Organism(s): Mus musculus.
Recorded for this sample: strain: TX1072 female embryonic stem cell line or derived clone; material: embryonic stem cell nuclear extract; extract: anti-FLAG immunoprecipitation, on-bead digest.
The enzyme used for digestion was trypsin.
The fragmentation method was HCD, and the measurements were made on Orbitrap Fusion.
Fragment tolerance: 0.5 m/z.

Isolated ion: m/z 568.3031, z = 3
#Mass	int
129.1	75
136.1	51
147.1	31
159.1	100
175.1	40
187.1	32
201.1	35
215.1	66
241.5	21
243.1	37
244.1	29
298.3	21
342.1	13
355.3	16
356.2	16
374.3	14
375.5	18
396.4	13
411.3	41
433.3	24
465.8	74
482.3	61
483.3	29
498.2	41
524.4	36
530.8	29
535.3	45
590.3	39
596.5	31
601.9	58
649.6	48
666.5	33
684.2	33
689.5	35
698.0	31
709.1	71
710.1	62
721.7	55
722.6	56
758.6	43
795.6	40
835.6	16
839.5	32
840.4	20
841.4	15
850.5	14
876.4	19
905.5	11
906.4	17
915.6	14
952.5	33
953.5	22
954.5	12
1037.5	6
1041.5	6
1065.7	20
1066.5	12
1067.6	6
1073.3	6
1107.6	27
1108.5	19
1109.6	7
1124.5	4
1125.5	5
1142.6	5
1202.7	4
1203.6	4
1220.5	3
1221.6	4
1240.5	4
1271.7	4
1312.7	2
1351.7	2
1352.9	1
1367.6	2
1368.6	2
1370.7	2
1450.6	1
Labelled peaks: {"175.1": "y1", "411.3": "y3", "482.3": "y4", "298.3": "y5++", "839.5": "y7", "952.5": "y8", "1065.7": "y9", "1202.7": "y10", "601.9": "y10++", "666.5": "y11++", "243.1": "b2", "1107.6": "b9", "1220.5": "b10", "215.1": "a2", "840.4": "y7 isotope", "953.5": "y8 isotope", "1066.5": "y9 isotope", "1108.5": "b9 isotope"}
Interpretation: LEQEHLLEDIAHVR at M+1
Reliability: probable, 90%
Other possibilities: QQPKNLKAMEM[Oxidation]QIK - outside chance, 5%
Mods: none; Formula: C74H120N22O24; Calculated mass: 1700.8846 Da; Share of listed intensity explained: 27%; Bonds covered: 10 of 13; Observed mass: 1701.887 Da (M+1 peak); Residues whose order the peaks leave open: L1-E2, E8-D9, H12-V13